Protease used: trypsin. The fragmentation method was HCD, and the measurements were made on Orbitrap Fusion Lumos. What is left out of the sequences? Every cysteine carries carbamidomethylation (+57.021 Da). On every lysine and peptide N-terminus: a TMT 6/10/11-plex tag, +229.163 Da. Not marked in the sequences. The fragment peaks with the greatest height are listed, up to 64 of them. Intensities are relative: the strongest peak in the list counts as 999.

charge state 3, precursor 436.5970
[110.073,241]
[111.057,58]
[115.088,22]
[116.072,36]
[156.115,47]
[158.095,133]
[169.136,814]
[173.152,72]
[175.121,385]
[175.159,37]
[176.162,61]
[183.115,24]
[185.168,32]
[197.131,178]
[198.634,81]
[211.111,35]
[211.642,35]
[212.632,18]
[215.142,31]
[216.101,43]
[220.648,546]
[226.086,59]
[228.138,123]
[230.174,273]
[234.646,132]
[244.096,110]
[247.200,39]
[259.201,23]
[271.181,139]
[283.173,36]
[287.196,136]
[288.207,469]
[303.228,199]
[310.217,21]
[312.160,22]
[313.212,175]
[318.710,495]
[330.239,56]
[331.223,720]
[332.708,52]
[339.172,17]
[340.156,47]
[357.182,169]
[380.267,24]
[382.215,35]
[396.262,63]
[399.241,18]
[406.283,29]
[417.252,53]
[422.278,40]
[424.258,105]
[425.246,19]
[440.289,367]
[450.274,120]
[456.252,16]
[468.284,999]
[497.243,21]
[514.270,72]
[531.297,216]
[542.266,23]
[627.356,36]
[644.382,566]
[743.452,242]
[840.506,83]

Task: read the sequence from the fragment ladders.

Precursor m/z 436.5970, charge 3+, neutral mass 1306.769 Da.

y ladder (C-terminus first), start = water + proton (19.018):
y1 175.121: +156.103 = R
y2 288.207: +113.086 = L/I
y3 417.252: +129.045 = E
y4 531.297: +114.045 = N
y5 644.382: +113.085 = L/I
y6 743.452: +99.070 = V
y7 840.506: +97.054 = P
The last y ion falls 467.27 short of MH+, which corresponds to tentatively H + T, after taking off the terminal +229.16, order unknown

b ions in order from the N-terminus, measured from a proton (1.007):
b1 331.223: +330.216 = T with the terminal +229.16
b2 468.284: +137.061 = H

Sequence matched: THPVLNELR (theoretical mass 1306.756 Da). The masses do not tell L from I, so that choice is not read from the ladders.

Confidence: 99%
Labelled peaks:
y1+ +R: 175.121
y2+ +L: 288.207
y3+ +E: 417.252
y4+ +N: 531.297
y5+ +L: 644.382
y6+ +V: 743.452
y7+ +P: 840.506
b1+ +T: 331.223
b2+ +H: 468.284
b2++: 234.646
b3++ +P: 283.173
b4++ +V: 332.708
y1-NH3+: 158.095
y2-NH3+: 271.181
y3-H2O+: 399.241
y4-NH3+: 514.270
y5-NH3+: 627.356
b2-H2O+: 450.274
a1+: 303.228
a2+: 440.289
PV-CO internal: 169.136
PV internal: 197.131
NE-CO internal: 216.101
NE-H2O internal: 226.086
LN internal: 228.138
NE internal: 244.096
PVL internal: 310.217
LNE-H2O internal: 339.172
LNE internal: 357.182
VLNE internal: 456.252
Imm-H: 110.073
whole tag: 230.174